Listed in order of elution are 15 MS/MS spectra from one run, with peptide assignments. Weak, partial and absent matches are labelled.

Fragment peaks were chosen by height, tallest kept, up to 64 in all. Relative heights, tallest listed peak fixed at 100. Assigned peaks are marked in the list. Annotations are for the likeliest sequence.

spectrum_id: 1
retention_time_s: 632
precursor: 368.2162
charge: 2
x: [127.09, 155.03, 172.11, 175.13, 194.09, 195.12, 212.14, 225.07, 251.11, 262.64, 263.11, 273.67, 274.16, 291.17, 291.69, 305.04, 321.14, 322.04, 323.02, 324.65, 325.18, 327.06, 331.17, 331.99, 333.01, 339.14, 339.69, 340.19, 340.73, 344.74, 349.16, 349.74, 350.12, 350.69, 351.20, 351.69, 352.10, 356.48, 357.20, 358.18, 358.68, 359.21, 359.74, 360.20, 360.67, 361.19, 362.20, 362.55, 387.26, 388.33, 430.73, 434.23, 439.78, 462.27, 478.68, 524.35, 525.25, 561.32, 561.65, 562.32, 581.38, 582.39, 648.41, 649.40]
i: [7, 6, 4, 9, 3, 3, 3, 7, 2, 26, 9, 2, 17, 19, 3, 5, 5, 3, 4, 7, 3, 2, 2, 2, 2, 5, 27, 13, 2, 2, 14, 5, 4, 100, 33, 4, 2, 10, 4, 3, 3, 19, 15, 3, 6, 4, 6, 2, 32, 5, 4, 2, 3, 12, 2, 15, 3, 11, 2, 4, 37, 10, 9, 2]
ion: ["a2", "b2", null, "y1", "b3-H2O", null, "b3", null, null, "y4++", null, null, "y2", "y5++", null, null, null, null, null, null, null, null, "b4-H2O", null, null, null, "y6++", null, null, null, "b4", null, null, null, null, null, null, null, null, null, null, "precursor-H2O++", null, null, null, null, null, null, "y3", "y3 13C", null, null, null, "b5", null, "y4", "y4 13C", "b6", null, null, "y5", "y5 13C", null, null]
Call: GPGHIVR [0.99]
Chemical formula: C32H54N12O8 | Share of listed intensity explained: 47%

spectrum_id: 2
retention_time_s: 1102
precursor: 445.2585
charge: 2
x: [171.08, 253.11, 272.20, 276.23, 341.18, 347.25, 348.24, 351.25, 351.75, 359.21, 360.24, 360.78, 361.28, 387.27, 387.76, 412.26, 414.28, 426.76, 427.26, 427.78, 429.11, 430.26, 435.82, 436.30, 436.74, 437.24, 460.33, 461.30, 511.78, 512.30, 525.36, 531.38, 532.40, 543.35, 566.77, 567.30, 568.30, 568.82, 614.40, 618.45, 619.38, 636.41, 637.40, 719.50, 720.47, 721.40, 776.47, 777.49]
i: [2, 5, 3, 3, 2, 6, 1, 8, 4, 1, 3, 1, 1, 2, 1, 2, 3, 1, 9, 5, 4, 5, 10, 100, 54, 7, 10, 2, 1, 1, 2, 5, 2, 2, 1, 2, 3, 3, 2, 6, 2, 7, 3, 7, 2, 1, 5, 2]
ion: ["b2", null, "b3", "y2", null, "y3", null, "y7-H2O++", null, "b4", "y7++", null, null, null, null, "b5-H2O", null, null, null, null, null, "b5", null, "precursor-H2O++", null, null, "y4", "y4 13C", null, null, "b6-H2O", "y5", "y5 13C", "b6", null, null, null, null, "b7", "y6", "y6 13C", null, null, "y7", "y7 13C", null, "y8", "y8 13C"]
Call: IGTSALATR [0.99]
Chemical formula: C37H68N12O13 | Share of listed intensity explained: 58%

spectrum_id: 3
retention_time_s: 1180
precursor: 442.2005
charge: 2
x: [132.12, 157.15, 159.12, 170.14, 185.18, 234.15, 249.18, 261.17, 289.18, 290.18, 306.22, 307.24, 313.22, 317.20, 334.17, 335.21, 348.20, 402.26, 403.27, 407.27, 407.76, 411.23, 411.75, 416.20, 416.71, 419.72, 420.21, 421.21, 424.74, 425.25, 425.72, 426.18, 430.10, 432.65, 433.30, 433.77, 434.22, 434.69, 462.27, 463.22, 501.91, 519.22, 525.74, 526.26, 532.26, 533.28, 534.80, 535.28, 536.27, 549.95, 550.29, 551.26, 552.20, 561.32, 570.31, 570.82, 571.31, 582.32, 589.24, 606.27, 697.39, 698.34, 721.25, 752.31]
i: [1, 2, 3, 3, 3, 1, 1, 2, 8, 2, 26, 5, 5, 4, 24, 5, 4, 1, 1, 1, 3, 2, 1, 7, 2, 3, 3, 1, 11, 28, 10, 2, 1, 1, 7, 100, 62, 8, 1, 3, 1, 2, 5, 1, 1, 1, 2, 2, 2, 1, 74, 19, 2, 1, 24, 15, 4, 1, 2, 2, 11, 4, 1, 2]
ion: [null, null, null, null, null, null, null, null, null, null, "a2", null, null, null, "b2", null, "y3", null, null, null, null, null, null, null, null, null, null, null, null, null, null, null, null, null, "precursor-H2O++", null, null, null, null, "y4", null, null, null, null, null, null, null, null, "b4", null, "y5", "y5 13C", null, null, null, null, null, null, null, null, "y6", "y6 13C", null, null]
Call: WFSDSNK [0.99]
Chemical formula: C40H54N10O13 | Share of listed intensity explained: 32%

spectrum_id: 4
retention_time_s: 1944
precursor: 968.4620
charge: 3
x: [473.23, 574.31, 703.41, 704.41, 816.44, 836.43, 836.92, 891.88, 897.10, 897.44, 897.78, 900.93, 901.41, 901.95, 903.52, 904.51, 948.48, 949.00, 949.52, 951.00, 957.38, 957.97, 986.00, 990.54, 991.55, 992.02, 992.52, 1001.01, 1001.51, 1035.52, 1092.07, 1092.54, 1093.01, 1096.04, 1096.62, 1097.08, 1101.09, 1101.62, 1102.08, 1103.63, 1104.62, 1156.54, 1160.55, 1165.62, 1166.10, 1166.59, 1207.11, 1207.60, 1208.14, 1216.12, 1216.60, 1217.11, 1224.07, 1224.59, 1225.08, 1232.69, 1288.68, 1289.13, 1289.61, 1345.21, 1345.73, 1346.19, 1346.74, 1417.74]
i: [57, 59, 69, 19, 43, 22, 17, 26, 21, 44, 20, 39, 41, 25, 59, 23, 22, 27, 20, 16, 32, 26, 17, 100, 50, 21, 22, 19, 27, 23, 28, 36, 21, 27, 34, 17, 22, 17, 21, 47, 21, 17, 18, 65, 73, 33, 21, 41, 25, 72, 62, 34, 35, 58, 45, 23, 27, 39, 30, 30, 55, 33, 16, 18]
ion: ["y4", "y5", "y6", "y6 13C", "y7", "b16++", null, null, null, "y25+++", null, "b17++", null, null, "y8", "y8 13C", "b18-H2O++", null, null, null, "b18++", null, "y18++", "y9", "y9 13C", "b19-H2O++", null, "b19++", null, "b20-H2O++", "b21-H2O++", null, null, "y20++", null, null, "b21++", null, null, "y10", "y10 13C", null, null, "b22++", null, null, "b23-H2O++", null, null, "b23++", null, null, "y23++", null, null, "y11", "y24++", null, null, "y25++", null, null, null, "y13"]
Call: TLLEGAQGYHGPFDGQELSSIETPNDK [0.99]
Chemical formula: C126H191N33O46 | Share of listed intensity explained: 53%

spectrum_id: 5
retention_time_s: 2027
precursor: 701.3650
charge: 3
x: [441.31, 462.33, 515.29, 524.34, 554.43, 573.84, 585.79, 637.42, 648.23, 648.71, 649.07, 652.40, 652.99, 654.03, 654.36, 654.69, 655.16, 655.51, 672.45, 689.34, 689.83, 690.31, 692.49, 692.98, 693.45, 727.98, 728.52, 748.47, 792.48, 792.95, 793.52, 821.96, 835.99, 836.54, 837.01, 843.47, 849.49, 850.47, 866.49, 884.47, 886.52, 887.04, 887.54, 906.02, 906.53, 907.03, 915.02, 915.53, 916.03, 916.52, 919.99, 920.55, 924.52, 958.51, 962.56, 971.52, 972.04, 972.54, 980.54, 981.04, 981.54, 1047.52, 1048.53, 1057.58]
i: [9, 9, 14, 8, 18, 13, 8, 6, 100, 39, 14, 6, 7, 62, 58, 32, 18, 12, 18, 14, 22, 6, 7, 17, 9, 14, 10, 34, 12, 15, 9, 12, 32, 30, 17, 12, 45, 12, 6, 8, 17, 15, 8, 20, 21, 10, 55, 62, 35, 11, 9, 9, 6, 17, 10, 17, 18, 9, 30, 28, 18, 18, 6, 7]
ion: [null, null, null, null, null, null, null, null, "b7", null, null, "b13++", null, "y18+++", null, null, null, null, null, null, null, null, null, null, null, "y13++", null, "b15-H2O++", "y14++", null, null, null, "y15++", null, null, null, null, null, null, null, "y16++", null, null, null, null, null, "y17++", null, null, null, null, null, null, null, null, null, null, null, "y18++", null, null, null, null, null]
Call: AAMGTSEATDLVRPILDDVK [0.90]
Chemical formula: C89H152N24O32S | Share of listed intensity explained: 29%

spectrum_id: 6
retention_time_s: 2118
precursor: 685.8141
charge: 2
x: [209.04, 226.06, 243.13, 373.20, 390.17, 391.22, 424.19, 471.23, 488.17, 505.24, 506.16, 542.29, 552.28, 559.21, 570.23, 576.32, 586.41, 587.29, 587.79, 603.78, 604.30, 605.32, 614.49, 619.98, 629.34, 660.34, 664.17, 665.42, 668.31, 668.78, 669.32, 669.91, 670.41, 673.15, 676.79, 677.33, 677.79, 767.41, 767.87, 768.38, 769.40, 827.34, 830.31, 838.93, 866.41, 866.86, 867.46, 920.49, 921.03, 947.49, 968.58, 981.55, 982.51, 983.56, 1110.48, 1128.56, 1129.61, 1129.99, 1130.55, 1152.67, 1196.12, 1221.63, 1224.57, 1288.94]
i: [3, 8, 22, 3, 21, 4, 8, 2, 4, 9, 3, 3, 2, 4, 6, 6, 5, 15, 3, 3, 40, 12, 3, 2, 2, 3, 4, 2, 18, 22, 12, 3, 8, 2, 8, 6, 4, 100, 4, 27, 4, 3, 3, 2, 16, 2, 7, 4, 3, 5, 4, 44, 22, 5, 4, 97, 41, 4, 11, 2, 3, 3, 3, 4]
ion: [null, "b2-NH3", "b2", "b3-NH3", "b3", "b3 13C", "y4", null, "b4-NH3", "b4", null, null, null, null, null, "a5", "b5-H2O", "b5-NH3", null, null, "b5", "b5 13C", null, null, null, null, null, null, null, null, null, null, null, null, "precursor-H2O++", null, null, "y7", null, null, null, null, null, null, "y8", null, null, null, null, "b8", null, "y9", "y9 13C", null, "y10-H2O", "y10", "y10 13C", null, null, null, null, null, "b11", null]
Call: NQFDVPFVC[+45.9877]GAK [0.90]

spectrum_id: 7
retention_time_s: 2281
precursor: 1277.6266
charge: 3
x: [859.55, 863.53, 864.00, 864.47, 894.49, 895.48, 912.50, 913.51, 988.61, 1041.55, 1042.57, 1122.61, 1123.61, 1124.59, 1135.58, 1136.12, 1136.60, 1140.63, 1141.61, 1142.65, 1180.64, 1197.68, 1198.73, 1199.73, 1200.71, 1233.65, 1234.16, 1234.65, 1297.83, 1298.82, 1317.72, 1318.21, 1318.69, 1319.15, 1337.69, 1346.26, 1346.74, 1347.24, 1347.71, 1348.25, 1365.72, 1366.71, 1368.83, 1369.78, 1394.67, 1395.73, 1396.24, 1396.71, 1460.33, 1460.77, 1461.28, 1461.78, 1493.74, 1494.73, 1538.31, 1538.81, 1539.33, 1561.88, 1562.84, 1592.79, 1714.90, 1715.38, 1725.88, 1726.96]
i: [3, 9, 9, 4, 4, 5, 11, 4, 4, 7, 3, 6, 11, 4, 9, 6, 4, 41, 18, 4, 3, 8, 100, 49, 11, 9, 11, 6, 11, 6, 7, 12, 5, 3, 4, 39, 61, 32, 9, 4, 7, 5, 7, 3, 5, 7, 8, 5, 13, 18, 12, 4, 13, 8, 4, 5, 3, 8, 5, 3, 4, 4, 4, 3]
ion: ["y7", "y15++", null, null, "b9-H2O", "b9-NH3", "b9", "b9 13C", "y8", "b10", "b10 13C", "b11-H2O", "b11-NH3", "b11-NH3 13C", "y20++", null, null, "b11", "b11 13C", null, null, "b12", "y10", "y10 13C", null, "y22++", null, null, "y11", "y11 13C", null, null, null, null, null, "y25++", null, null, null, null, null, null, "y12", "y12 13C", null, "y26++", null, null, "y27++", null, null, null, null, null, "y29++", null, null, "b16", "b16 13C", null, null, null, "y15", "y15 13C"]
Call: ELNAQAEGVEVGPAPVAEETNPEMAVPIEDLNLTQR [0.90]
Chemical formula: C163H264N44O60S | Share of listed intensity explained: 58%

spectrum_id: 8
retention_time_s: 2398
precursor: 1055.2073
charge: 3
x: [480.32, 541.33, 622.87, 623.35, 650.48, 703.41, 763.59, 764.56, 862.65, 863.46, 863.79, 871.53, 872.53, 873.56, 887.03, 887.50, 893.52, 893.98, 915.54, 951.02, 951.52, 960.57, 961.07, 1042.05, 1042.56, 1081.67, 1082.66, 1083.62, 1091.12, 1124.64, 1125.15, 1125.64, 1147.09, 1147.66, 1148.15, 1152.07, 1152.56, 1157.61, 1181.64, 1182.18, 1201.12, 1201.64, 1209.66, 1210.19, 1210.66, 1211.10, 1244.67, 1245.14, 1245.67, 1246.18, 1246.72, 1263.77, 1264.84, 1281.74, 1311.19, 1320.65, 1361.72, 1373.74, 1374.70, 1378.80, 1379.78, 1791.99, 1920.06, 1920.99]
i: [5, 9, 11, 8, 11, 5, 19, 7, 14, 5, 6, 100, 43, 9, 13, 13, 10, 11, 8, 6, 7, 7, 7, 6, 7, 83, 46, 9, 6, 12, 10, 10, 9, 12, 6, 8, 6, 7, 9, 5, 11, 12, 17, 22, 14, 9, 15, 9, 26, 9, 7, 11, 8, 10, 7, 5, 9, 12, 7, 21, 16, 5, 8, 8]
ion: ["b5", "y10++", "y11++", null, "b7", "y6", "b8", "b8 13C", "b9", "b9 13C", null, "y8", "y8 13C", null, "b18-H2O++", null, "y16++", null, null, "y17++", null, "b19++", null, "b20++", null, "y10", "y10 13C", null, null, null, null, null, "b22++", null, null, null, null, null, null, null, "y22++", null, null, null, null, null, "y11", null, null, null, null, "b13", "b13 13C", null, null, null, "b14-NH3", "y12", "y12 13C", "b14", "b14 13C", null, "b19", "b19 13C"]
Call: LGIPVVAIVDTNADPDTVEYPIPANDDAIR [0.90]
Chemical formula: C140H223N35O48 | Share of listed intensity explained: 62%

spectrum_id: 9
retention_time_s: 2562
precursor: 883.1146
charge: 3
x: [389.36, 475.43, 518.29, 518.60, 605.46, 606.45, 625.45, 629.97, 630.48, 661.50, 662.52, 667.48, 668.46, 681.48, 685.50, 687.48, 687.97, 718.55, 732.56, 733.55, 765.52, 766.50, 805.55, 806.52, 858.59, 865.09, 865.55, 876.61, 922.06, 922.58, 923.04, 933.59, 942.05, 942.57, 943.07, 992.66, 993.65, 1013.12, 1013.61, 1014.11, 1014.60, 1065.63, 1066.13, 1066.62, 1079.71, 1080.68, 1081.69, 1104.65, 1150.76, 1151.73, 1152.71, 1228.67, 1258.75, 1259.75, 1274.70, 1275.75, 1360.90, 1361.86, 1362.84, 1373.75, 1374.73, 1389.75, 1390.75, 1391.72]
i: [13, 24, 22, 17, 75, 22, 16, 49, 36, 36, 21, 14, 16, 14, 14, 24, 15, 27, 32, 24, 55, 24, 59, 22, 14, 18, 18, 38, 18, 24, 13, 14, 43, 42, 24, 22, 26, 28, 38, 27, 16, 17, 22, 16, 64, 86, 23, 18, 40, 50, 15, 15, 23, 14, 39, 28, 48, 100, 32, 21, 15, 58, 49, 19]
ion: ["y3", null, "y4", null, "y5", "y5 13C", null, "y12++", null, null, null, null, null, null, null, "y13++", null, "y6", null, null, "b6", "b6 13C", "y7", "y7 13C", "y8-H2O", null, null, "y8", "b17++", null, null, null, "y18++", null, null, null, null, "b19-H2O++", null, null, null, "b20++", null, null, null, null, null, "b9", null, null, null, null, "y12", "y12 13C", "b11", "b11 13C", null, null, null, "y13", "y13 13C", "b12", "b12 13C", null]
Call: FLFLDEPQNGLDPDGIASLSETLR [0.90]
Chemical formula: C118H183N29O40 | Share of listed intensity explained: 43%

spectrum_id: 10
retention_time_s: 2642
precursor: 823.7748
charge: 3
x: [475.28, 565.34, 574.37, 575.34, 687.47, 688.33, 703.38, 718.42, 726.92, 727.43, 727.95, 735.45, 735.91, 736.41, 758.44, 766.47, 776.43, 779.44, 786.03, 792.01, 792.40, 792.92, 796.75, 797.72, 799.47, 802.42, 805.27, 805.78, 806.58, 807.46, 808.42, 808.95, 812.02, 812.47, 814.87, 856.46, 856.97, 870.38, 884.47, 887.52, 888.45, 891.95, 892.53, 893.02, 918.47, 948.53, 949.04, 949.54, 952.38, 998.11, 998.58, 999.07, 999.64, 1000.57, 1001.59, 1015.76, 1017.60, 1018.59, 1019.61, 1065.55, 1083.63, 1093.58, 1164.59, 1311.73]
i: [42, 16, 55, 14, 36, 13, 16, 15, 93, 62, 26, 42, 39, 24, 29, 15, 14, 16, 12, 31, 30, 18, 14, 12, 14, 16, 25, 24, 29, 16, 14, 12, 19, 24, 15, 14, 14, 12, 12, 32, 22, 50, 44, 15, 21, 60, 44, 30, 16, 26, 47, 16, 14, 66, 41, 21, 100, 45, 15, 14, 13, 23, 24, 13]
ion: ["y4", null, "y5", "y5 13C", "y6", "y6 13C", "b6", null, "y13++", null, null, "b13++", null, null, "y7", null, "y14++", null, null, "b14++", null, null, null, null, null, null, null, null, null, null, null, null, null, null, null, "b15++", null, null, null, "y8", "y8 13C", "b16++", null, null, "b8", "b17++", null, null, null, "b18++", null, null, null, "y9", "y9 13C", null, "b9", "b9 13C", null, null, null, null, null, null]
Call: QLLANYSQVPQNLIEAIVDANR [0.90]
Chemical formula: C108H177N31O35 | Share of listed intensity explained: 49%

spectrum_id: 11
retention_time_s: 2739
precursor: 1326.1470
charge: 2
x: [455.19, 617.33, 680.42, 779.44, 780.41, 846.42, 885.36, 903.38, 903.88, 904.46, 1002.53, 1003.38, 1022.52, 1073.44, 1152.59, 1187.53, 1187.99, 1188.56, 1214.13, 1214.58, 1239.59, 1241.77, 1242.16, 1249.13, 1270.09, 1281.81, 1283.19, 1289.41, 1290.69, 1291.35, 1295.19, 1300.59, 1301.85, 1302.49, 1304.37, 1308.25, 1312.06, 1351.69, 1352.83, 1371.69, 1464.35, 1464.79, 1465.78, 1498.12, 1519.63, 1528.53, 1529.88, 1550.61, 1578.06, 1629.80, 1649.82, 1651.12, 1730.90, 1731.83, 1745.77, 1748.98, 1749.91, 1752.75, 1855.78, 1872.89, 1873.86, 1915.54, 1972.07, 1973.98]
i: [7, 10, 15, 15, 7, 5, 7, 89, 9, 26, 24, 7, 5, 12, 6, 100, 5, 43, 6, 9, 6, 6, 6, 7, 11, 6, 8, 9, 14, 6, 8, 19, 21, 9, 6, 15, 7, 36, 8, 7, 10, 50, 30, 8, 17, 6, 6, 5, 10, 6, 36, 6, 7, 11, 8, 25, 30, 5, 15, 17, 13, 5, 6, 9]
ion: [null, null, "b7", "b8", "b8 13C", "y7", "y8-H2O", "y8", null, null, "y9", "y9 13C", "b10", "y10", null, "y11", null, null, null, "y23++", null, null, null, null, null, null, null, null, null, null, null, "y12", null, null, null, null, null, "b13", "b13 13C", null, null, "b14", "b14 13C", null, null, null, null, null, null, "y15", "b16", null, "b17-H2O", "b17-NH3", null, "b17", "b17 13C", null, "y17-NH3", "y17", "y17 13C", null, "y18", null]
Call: [-17.0265]-QIDGGLLVQDTDLINAVGDDPDAWK [0.90]
Chemical formula: C116H179N29O42 | Share of listed intensity explained: 63%

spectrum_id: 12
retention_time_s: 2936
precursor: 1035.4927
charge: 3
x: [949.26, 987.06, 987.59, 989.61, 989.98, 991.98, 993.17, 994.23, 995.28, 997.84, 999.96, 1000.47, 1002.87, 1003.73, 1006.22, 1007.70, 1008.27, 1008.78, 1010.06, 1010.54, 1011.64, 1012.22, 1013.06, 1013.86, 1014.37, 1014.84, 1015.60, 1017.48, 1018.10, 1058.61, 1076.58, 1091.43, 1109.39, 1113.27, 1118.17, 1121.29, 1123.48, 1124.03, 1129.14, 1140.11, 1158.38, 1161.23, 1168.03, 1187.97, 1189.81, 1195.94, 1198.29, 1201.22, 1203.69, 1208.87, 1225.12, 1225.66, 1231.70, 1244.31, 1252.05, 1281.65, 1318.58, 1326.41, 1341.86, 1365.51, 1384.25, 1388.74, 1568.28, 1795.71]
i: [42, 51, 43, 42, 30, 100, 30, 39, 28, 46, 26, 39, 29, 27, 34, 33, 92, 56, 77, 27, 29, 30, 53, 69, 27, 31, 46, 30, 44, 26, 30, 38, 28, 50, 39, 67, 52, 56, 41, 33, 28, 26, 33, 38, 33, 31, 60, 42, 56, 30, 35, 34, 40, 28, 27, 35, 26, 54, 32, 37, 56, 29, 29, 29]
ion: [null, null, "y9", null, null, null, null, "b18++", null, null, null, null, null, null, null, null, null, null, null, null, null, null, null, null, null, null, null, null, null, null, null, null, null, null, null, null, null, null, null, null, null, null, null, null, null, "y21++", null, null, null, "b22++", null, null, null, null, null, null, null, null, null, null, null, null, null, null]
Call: DLAMLIGPDEPWLDTDGFMNALDENLAK [0.60]

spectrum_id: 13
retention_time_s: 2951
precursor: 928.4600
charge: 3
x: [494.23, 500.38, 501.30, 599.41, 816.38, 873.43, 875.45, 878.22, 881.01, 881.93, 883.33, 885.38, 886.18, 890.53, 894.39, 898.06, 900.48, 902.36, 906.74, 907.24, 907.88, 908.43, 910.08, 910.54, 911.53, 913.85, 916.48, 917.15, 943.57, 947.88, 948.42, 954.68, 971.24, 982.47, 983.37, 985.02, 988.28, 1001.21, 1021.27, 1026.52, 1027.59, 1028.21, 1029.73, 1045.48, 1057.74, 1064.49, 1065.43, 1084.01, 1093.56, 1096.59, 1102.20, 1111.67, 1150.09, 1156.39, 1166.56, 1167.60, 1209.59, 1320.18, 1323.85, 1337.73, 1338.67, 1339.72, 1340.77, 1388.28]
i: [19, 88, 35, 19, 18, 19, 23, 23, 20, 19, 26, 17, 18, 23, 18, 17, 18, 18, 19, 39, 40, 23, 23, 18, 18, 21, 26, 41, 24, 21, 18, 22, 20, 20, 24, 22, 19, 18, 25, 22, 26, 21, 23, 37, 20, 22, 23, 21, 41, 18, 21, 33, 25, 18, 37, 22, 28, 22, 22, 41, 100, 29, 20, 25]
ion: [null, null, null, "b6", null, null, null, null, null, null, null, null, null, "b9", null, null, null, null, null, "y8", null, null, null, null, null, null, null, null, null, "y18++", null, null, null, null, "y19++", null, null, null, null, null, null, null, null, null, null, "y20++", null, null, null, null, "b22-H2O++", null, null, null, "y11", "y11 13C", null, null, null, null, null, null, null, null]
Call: DVASLLGYAIADTITIGDSDNDTAMLK [0.60]

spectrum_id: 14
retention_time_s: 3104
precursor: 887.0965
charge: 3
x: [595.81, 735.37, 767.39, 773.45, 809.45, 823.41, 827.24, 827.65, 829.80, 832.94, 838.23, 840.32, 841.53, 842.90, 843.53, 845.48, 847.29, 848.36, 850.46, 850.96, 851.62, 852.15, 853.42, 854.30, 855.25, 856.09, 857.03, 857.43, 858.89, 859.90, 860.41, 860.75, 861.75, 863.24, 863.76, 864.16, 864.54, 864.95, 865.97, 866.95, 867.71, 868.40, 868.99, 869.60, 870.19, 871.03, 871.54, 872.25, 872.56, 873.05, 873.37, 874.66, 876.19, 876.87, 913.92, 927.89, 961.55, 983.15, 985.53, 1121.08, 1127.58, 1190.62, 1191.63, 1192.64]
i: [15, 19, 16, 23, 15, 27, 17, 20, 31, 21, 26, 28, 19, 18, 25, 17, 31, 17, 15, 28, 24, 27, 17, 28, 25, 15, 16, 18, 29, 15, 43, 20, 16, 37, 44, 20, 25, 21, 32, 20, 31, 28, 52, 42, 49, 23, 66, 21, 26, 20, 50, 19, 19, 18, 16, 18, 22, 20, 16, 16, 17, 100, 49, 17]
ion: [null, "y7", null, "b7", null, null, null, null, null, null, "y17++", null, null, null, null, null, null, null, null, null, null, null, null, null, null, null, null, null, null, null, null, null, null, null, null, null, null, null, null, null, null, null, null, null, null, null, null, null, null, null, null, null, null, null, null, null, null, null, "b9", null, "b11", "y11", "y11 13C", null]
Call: TNDEAEIVLAAAGDVPTQEIMAASDK [0.90]
Chemical formula: C111H183N29O44S | Share of listed intensity explained: 15%

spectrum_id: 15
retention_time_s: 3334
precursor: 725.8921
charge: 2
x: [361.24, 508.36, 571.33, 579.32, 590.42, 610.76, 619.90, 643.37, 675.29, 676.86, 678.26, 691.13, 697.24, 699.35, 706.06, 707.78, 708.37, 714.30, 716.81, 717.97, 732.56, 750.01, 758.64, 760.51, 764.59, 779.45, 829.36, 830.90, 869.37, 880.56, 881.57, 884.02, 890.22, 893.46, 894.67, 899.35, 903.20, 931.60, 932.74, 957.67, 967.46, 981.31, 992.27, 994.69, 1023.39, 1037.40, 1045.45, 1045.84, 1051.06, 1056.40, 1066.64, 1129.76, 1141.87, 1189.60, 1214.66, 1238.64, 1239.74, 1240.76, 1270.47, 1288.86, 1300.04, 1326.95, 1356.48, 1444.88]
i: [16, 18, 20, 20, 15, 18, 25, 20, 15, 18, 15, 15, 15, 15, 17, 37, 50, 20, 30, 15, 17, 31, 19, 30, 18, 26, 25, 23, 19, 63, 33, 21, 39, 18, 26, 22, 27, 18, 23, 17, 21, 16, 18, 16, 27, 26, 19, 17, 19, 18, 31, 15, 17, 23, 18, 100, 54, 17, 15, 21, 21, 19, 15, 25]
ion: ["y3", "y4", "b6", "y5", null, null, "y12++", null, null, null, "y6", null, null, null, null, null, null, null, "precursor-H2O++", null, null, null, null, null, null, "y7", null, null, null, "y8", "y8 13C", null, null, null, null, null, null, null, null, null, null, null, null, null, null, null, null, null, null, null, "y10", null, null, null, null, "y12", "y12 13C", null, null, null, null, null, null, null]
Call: VLGDGETTVAFTLK [0.99]
Chemical formula: C65H107N15O22 | Share of listed intensity explained: 30%

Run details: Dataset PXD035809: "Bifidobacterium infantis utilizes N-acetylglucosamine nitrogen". The study's record names Bifidobacterium longum subsp. infantis and Bifidobacterium longum subsp. infantis ATCC 15697 = JCM 1222 = DSM 20088. The study tests whether Bifidobacterium longum subsp. infantis can use the nitrogen in N-acetylglucosamine (NAG), an amino sugar residue of human milk oligosaccharides, as a nitrogen source. The type strain was grown in modified MRS with complex nitrogen, L-cysteine only, or L-cysteine plus NAG, in triplicate. Some cultures carried 15N-labeled NAG or 15N-labeled L-cysteine so that incorporation into the proteome could be tracked and compared. Sample details: strain: ATCC 15697 (UMA 272); material: cells; medium: modified MRS with L-cysteine 0.03% only; time: mid-exponential phase. Cleaved with trypsin. Note that the instrument was Orbitrap Fusion. Low-resolution MS/MS; allow 0.5 m/z on fragment masses.